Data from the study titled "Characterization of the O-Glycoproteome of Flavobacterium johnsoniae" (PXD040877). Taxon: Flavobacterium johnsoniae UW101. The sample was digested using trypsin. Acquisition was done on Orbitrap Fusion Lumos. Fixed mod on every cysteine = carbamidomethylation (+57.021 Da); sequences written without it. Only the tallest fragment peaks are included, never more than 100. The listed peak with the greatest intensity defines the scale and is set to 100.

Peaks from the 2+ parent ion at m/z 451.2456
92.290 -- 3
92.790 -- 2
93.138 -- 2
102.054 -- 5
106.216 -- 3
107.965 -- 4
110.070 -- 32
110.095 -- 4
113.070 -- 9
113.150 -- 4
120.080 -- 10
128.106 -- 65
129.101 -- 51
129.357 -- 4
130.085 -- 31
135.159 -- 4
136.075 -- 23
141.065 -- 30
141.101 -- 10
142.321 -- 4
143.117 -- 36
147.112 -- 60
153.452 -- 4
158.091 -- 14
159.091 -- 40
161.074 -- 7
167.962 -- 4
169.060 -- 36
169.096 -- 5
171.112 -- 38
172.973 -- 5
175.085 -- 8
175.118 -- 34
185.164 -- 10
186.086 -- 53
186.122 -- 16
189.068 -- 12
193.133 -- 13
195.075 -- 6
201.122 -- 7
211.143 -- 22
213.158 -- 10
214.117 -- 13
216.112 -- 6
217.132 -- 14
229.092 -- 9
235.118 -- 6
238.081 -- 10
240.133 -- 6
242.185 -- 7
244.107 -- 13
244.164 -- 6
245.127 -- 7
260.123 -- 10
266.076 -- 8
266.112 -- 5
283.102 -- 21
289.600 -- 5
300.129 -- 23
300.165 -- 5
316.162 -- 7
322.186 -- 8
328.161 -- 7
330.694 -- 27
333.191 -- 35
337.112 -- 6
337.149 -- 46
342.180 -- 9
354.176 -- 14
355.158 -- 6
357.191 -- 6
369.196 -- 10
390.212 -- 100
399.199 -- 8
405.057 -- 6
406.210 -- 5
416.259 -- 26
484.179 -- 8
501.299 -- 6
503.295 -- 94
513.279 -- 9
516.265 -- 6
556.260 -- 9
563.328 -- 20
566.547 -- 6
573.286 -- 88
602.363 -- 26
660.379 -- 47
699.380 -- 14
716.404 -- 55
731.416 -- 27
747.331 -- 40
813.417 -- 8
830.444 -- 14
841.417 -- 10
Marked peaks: 147.112 -> y1; 333.191 -> y2; 390.212 -> y3; 503.295 -> y4; 602.363 -> y5; 716.404 -> y6; 830.444 -> y7; 186.086 -> b2; 300.129 -> b3; 399.199 -> b4; 129.101 -> y1-H2O; 130.085 -> y1-NH3; 316.162 -> y2-NH3; 699.380 -> y6-NH3; 813.417 -> y7-NH3; 169.060 -> b2-NH3; 283.102 -> b3-NH3; 158.091 -> a2; 328.161 -> int(NNV); 357.191 -> int(LGW); 159.091 -> imm(W)
Hits:
- ANNVLGWK (almost certain, 99%)
PTMs: none; Molecular formula: C41H64N12O11; Monoisotopic mass: 900.4818 Da; Mass error: -5.7 ppm; Intensity explained: 41%; Cleavages seen: 7 of 7; Source protein: UDP-glucose 4-epimerase (Fjoh_1728, A5FJ52); Observed mass: 900.477 Da; Residues whose order the peaks leave open: none